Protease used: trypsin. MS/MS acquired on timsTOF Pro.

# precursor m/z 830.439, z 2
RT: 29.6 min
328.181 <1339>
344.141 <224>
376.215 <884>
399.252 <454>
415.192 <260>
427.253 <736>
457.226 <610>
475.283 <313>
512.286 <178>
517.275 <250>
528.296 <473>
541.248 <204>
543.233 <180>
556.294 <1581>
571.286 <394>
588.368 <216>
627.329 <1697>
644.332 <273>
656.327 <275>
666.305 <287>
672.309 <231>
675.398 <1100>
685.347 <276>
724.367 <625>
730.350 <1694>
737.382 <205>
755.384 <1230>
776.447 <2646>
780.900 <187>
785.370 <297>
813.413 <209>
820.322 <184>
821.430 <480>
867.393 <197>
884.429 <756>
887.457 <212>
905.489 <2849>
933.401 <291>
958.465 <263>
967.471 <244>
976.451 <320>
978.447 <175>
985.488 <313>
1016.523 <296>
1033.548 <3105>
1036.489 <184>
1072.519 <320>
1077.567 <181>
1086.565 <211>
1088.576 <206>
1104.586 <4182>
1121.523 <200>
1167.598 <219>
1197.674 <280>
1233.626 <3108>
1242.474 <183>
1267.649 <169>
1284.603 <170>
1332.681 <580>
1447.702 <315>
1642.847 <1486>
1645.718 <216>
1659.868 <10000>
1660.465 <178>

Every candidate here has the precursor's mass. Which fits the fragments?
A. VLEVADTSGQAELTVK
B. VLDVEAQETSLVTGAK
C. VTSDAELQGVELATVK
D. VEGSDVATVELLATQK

Chosen: B (VLDVEAQETSLVTGAK). Matched b and y ions by option: 6 for A, 22 for B, 1 for C and 2 for D.

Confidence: 99%
Matched peaks:
- 376.215: y(4)
- 475.283: y(5)
- 588.368: y(6)
- 675.398: y(7)
- 776.447: y(8)
- 905.489: y(9)
- 1033.548: y(10)
- 517.275: y(10)^2
- 1104.586: y(11)
- 1233.626: y(12)
- 1332.681: y(13)
- 1447.702: y(14)
- 724.367: y(14)^2
- 780.900: y(15)^2
- 328.181: b(3)
- 427.253: b(4)
- 556.294: b(5)
- 627.329: b(6)
- 755.384: b(7)
- 884.429: b(8)
- 985.488: b(9)
- 1072.519: b(10)
- 1016.523: y(10)-NH3
- 1086.565: y(11)-H2O
- 737.382: b(7)-H2O
- 867.393: b(8)-NH3
- 967.471: b(9)-H2O
- 1167.598: b(11)-H2O
- 1267.649: b(12)-NH3
- 528.296: a(5)
- 821.430: prec-H2O^2
- 1659.868: prec
- 344.141: internal-DVE
- 457.226: internal-LDVE